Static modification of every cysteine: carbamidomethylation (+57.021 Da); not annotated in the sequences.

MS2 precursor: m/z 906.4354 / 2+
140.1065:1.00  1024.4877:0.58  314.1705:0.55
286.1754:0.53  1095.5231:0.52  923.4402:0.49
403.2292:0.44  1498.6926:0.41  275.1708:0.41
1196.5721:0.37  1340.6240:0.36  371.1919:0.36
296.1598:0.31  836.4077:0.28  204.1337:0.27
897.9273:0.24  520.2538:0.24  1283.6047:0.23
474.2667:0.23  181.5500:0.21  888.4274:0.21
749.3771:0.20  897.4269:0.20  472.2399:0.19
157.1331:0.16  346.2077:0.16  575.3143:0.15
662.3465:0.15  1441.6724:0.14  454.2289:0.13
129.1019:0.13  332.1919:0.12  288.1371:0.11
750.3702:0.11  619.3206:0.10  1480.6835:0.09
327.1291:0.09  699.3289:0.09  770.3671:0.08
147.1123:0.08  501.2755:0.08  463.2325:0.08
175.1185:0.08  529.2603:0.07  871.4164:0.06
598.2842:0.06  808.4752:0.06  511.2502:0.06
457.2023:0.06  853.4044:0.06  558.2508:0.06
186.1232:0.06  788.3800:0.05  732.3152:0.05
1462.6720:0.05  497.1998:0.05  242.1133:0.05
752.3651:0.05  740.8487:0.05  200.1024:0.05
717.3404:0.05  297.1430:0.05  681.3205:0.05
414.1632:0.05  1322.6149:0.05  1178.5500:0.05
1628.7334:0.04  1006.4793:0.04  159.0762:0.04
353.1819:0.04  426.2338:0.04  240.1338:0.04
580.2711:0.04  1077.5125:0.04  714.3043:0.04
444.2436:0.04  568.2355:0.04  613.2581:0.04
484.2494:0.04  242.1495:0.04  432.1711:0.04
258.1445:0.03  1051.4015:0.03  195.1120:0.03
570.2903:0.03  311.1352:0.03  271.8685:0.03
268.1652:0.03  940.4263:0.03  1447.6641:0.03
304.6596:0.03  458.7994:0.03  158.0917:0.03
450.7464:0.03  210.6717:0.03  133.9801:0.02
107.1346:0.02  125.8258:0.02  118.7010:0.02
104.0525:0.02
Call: K[+56.0262]EGTGSTATSSSSTAGAAGK (85%); else EK[+56.0262]GTGSTATSSSSTAGAAGK (5%)
Elemental formula: C71H122N22O33; Error: +1.0 ppm; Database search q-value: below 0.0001; Protein match: Eukaryotic translation initiation factor 3 subunit H (EIF3H, O15372); Residues: 5-24
Fragment assignments (first sequence): 129.1019 (y1-H2O); 147.1123 (y1); 157.1331 (a1); 159.0762 (int(GT)); 186.1232 (y2-H2O); 200.1024 (int(AGA)); 204.1337 (y2); 258.1445 (y3-NH3); 275.1708 (y3); 286.1754 (a2); 296.1598 (b2-H2O); 297.1430 (b2-NH3); 314.1705 (b2); 346.2077 (y4); 353.1819 (b3-H2O); 371.1919 (b3); 403.2292 (y5); 444.2436 (a4); 454.2289 (b4-H2O); 472.2399 (b4); 474.2667 (y6); 511.2502 (b5-H2O); 529.2603 (b5); 575.3143 (y7); 598.2842 (b6-H2O); 662.3465 (y8); 699.3289 (b7-H2O); 717.3404 (b7); 740.8487 (y18-H2O^2+); 749.3771 (y9); 770.3671 (b8-H2O); 788.3800 (b8); 836.4077 (y10); 871.4164 (b9-H2O); 897.4269 (precursor-H2O^2+); 897.9273 (precursor-NH3^2+); 923.4402 (y11); 1006.4793 (y12-H2O); 1024.4877 (y12); 1077.5125 (y13-H2O); 1095.5231 (y13); 1196.5721 (y14); 1283.6047 (y15); 1322.6149 (y16-H2O); 1340.6240 (y16); 1441.6724 (y17); 1480.6835 (y18-H2O); 1498.6926 (y18)

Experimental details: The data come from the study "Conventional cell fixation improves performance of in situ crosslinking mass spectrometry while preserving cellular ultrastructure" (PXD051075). Organisms in this study: Escherichia coli and Homo sapiens. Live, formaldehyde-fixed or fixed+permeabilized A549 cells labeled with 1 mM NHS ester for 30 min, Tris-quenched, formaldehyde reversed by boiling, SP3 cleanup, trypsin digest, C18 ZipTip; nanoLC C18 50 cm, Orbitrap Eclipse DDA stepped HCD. Cleavage enzyme: trypsin. Instrument used: Orbitrap Eclipse. Fragmentation used: HCD.